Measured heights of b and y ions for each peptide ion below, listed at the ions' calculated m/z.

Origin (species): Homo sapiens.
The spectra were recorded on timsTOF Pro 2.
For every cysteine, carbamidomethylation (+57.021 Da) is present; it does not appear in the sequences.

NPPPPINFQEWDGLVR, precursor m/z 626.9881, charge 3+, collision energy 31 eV
274.187 62 y2
406.208 59 b4
444.293 38 y4
559.320 80 y5
616.345 58 b6
632.309 100 y10(2+)
730.388 76 b7
745.399 55 y6
785.904 44 y13(2+)
834.431 77 y14(2+)
874.442 52 y7
877.457 44 b8
1002.500 64 y8
1134.558 35 b10
1149.569 50 y9

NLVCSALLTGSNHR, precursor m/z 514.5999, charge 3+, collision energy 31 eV
285.641 48 y5(2+)
312.178 48 y2
327.203 20 b3
336.165 44 y6(2+)
392.707 53 y7(2+)
426.221 38 y3
449.249 42 y8(2+)
487.233 24 b4
513.253 30 y4
528.283 55 y10(2+)
570.274 64 y5
574.265 33 b5
608.299 33 y11(2+)
645.302 29 b6
657.833 30 y12(2+)
671.322 100 y6
714.375 17 y13(2+)
784.406 81 y7
897.490 30 y8
968.527 23 y9
1055.559 24 y10

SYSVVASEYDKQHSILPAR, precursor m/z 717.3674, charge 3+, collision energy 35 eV
251.103 39 b2
338.135 63 b3
437.203 48 b4
456.293 73 y4
525.314 78 y9(2+)
536.271 77 b5
569.377 32 y5
582.828 97 y10(2+)
656.409 86 y6
664.359 49 y11(2+)
728.881 76 y12(2+)
772.397 87 y13(2+)
791.363 40 b14(2+)
793.468 31 y7
807.915 79 y14(2+)
857.450 100 y15(2+)
906.984 37 y16(2+)
921.526 17 y8
950.500 69 y17(2+)
1164.648 26 y10

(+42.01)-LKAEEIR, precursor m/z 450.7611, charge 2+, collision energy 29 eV
284.197 6 b2
288.203 6 y2
355.234 6 b3
417.246 30 y3
484.277 10 b4
546.288 55 y4
613.319 5 b5
617.325 100 y5
745.420 3 y6

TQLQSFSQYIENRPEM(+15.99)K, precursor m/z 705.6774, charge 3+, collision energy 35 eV
230.114 31 b2
343.198 78 b3
423.191 30 y3
460.219 60 y7(2+)
520.244 42 y4
705.838 47 y11(2+)
790.388 48 y6
822.888 100 y13(2+)
846.921 47 b14(2+)
886.917 47 y14(2+)
911.442 55 b15(2+)
919.430 62 y7
943.459 72 y15(2+)
1032.514 25 y8
1083.510 37 b9
1195.578 33 y9
1323.636 40 y10